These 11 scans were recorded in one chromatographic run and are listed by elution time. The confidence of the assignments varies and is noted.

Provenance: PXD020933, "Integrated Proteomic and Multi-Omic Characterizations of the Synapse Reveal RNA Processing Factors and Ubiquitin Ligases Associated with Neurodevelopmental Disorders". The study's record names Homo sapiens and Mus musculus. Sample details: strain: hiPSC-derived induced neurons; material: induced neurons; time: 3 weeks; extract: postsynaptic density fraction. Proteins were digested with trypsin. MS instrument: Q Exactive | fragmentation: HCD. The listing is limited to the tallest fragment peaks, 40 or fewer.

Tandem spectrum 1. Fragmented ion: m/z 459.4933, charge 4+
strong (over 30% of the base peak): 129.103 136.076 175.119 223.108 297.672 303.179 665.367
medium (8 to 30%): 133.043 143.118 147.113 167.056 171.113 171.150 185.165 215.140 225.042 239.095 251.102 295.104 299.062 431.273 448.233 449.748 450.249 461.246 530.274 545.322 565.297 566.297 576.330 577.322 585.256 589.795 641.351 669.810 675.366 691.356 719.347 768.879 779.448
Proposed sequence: VISSIEQKTSADGNEKK via the M+1 peak
Estimated probability: 20%
Close rivals: VISSIEQKTSADGN(deam)EKK - 10%
The 1 Da shift has two readings: isotope or deamidation.
Matched peaks, taking the likeliest candidate:
* 147.113 = y1+
* 129.103 = y1-H2O+
* 530.274 = y10-H2O++
* 185.165 = a2+

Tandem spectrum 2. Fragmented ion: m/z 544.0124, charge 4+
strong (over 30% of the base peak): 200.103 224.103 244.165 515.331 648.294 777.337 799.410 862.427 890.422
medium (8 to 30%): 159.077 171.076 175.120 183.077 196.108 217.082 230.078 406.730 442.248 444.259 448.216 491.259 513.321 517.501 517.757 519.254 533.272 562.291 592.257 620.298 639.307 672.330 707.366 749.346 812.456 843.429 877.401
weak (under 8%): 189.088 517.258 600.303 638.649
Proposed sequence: ASTDNSPSSKAEDAPAKE(me)EPK
Estimated probability: 15%
Close rivals: ASTDNSPSSKAEDAPAKEE(me)PK - 15%; ASTDNSPSSKAEDAPAK(me)EEPK - 5%
Positional isomers that this scan does not fully resolve.
Matched peaks, taking the likeliest candidate:
* 244.165 = y2+
* 812.456 = y7+
* 406.730 = y7++
* 442.248 = y8++
* 707.366 = y13++
* 799.410 = y15++
* 533.272 = y15+++
* 562.291 = y16+++
* 600.303 = y17+++
* 638.649 = y18+++
* 672.330 = y19+++
* 159.077 = b2+

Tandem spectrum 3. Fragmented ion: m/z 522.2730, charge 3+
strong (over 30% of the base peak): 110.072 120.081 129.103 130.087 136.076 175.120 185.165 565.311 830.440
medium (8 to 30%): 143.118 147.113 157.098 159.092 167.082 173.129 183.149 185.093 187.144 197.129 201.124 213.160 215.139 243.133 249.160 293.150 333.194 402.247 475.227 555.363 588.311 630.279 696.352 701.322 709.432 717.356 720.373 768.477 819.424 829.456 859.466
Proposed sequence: LDHKFDLMYAK(fo)R
Estimated probability: 40%
Matched peaks:
* 175.120 = y1+
* 402.247 = y3+
* 565.311 = y4+
* 696.352 = y5+
* 717.356 = y11-H2O++
* 201.124 = a2+
* 110.072 = H immonium
* 120.081 = F immonium
* 136.076 = Y immonium

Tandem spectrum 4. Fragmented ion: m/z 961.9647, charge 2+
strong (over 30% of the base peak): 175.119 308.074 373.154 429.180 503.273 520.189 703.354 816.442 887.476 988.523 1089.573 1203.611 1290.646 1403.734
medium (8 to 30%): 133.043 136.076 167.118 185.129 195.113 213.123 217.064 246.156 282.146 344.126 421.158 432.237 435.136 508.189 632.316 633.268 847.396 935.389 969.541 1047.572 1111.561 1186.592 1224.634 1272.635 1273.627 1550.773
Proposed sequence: (ac)-AVC(cam)M(ox)LSNTTAIAEAWAR
Estimated probability: 85%
Bonds covered: 15 of 16
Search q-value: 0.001
Matched peaks:
* 175.119 = y1+
* 246.156 = y2+
* 432.237 = y3+
* 503.273 = y4+
* 632.316 = y5+
* 703.354 = y6+
* 816.442 = y7+
* 887.476 = y8+
* 988.523 = y9+
* 1089.573 = y10+
* 1203.611 = y11+
* 1290.646 = y12+
* 1403.734 = y13+
* 1550.773 = y14+
* 213.123 = b2+
* 373.154 = b3+
* 520.189 = b4+
* 633.268 = b5+
* 935.389 = b8+
* 1186.592 = y11-NH3+
* 1272.635 = y12-H2O+
* 1273.627 = y12-NH3+
* 847.396 = y15-NH3++
* 195.113 = b2-H2O+
* 185.129 = a2+
* 308.074 = internal-C(cam)M(ox)
* 421.158 = internal-C(cam)M(ox)L
* 508.189 = internal-C(cam)M(ox)LS
* 133.043 = C(cam) immonium

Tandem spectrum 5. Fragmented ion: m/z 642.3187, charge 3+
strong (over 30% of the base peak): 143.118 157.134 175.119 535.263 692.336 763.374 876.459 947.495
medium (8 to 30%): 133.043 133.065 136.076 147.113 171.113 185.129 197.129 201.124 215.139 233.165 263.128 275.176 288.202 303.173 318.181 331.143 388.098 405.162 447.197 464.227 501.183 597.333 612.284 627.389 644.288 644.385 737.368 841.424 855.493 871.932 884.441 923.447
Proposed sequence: AVC(cam)MLSNTTAIVEAW(diox)AR
Estimated probability: 85%
Bonds covered: 8 of 16
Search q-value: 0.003
Protein's organism: Mus musculus
Matched peaks:
* 175.119 = y1+
* 464.227 = y3+
* 535.263 = y4+
* 763.374 = y6+
* 876.459 = y7+
* 947.495 = y8+
* 171.113 = b2+
* 331.143 = b3+
* 447.197 = y3-NH3+
* 644.288 = b6-H2O+
* 143.118 = a2+
* 157.134 = internal-AI-CO
* 185.129 = internal-AI
* 201.124 = internal-LS
* 405.162 = internal-C(cam)ML
* 133.043 = C(cam) immonium

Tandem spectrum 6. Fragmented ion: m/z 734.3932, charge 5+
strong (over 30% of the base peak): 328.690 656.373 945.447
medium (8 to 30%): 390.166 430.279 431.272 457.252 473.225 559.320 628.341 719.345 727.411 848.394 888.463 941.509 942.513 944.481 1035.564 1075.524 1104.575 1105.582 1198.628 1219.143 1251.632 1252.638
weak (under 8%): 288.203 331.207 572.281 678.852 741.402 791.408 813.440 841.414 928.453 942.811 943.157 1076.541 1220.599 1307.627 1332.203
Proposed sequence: IVISDFHLAKLEN(deam)GLIKEPC(cam)GTPEYLAPEVVGR via the M+2 peak
Estimated probability: 90%
Bonds covered: 9 of 32
Matched peaks:
* 331.207 = y3+
* 430.279 = y4+
* 559.320 = y5+
* 656.373 = y6+
* 328.690 = y6++
* 727.411 = y7+
* 741.402 = b13++
* 1219.143 = b22++
* 1332.203 = b24++
* 888.463 = b24+++
* 942.811 = b25+++
* 390.166 = internal-PEY

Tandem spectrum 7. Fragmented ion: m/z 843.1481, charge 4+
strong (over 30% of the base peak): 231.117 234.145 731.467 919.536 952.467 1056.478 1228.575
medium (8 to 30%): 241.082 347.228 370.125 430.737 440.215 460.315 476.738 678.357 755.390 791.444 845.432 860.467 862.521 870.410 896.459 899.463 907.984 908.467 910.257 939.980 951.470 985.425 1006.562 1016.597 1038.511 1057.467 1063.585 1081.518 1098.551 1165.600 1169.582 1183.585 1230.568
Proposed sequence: (ac)-ESESC(cam)DC(cam)LQGFQLTHSLGGGTGSGMGTLLISK
Estimated probability: 40%
Matched peaks:
* 234.145 = y2+
* 347.228 = y3+
* 460.315 = y4+
* 731.467 = y7+
* 919.536 = y9+
* 1006.562 = y10+
* 1063.585 = y11+
* 910.257 = b7+
* 1165.600 = y24-NH3++
* 241.082 = b2-H2O+
* 370.125 = b3-H2O+

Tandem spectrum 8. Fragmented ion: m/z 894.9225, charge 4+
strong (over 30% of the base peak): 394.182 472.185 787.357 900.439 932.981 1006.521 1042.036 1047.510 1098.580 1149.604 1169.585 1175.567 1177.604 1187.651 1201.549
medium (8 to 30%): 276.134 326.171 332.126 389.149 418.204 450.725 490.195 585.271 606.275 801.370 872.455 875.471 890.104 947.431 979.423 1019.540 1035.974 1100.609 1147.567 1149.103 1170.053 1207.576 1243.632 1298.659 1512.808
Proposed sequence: (+26)-FRC(cam)PEALFQPSFLGM(ox)ESC(cam)GIHETTFNSIMK
Estimated probability: 25%
Matched peaks:
* 1207.576 = y10+
* 585.271 = y15+++
* 979.423 = y17++
* 1035.974 = y18++
* 1201.549 = y21++
* 801.370 = y21+++
* 787.357 = b6+
* 394.182 = b6++
* 900.439 = b7+
* 450.725 = b7++
* 1047.510 = b8+
* 1175.567 = b9+
* 947.431 = y17-CH4SO++
* 1147.567 = a9+

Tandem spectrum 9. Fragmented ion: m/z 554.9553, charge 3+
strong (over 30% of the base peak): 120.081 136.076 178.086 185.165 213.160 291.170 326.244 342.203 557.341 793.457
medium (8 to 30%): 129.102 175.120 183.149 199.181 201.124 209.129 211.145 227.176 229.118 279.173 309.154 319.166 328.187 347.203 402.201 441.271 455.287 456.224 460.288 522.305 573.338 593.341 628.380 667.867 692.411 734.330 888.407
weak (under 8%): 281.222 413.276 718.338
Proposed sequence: (ac)-LHFFM(ox)PGFAPLTAR
Estimated probability: 75%
Matched peaks:
* 175.120 = y1+
* 347.203 = y3+
* 460.288 = y4+
* 557.341 = y5+
* 279.173 = y5++
* 628.380 = y6+
* 734.330 = b5+
* 888.407 = b7+
* 120.081 = F immonium

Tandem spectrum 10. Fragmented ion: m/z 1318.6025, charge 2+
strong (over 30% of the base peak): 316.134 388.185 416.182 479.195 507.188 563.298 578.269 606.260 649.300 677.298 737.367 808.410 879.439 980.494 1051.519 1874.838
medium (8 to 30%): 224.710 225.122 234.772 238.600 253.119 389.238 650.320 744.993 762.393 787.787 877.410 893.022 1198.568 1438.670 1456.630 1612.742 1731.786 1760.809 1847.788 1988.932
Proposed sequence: (ac)-LC(cam)YVALDFEQEM(ox)ATVASSSSLEK
Estimated probability: 90%
Bonds covered: 11 of 22
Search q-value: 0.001
Protein's organism: Homo sapiens
Matched peaks:
* 389.238 = y3+
* 563.298 = y5+
* 737.367 = y7+
* 808.410 = y8+
* 1612.742 = y15+
* 1874.838 = y17+
* 316.134 = b2+
* 479.195 = b3+
* 578.269 = b4+
* 649.300 = b5+
* 762.393 = b6+
* 877.410 = b7+

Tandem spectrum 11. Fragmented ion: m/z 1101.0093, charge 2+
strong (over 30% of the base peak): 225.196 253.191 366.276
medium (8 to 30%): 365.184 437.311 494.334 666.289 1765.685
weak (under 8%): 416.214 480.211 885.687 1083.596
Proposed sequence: (+26)-LLLAGYDDFNC(cam)NIWDAM(ox)K
Estimated probability: 40%
Matched peaks:
* 365.184 = y3+
* 480.211 = y4+
* 666.289 = y5+
* 253.191 = b2+
* 366.276 = b3+
* 437.311 = b4+
* 494.334 = b5+
* 416.214 = y4-CH4SO+
* 225.196 = a2+